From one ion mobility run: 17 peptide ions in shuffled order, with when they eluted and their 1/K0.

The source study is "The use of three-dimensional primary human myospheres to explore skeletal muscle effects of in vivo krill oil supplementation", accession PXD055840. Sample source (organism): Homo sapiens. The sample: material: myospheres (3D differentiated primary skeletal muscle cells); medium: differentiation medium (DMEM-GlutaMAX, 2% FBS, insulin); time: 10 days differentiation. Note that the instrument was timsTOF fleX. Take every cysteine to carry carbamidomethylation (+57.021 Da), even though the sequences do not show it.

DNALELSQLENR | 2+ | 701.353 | 27.1 min | 0.965
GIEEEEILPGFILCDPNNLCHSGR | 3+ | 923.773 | 37.6 min | 0.957
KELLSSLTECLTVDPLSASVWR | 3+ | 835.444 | 40.6 min | 0.936
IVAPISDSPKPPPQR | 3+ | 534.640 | 16.2 min | 0.858
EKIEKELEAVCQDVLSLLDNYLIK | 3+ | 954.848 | 42.1 min | 1.039
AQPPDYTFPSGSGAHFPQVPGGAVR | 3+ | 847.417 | 29.3 min | 0.970
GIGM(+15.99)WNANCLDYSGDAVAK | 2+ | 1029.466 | 29.4 min | 1.158
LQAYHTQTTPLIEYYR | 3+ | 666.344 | 26.1 min | 0.919
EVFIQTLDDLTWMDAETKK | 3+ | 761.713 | 39.4 min | 0.968
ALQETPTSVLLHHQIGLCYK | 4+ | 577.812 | 28.7 min | 0.857
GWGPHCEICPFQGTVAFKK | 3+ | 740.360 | 26.9 min | 0.955
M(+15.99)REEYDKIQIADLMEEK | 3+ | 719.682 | 27.5 min | 0.907
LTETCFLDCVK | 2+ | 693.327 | 28.0 min | 0.963
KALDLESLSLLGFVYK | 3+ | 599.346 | 41.3 min | 0.892
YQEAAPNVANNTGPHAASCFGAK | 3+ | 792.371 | 17.0 min | 0.912
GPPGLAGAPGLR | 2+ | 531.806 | 21.4 min | 0.854
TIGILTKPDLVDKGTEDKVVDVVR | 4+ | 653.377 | 28.1 min | 0.895